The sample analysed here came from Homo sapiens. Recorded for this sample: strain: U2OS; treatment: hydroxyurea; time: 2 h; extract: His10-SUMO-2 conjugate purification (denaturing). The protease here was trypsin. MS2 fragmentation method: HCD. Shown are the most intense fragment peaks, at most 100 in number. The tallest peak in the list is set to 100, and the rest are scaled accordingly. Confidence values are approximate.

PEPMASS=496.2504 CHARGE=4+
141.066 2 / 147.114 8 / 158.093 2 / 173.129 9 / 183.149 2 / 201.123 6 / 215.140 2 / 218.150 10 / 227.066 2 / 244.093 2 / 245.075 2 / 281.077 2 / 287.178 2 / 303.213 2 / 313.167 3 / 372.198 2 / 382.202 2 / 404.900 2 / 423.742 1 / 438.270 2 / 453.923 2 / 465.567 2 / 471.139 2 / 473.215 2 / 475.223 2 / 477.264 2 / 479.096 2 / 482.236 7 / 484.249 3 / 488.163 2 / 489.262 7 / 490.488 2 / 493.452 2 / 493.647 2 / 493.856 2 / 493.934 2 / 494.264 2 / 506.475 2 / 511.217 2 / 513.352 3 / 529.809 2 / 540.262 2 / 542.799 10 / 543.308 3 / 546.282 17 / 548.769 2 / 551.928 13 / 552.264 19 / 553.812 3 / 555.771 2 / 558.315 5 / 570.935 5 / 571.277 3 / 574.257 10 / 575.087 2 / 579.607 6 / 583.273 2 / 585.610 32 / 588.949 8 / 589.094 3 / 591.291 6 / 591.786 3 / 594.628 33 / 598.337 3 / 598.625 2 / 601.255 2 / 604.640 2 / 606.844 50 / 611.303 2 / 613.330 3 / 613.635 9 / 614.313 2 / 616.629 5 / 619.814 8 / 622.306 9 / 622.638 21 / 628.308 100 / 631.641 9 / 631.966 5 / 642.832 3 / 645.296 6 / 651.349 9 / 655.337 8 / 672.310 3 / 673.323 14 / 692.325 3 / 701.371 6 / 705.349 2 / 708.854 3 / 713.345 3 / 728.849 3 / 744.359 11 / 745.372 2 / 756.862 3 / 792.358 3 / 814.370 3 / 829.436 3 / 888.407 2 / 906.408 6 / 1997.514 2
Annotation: 147.114: y1, 303.213: y2, 423.742: y6++, 489.262: y7++, 546.282: y8++, 619.814: y9++, 655.337: y10++, 594.628: y14+++, 628.308: y15+++, 201.123: b2, 673.323: b6, 744.359: b7, 829.436: y6-NH3, 611.303: y9-NH3++, 173.129: a2, 372.198: TNR internal
Interpretation: VTNRSDAFNMQMRQRK (confidence 99%)
Formula: C80H136N30O25S2
Monoisotopic mass: 1980.9734 Da
Precursor error: -0.5 ppm
Matched intensity: 36%
Protein match: Lysine-specific demethylase 5A (KDM5A, P29375)
Residues: 268-283
Organism: Homo sapiens
Observed mass: 1980.972 Da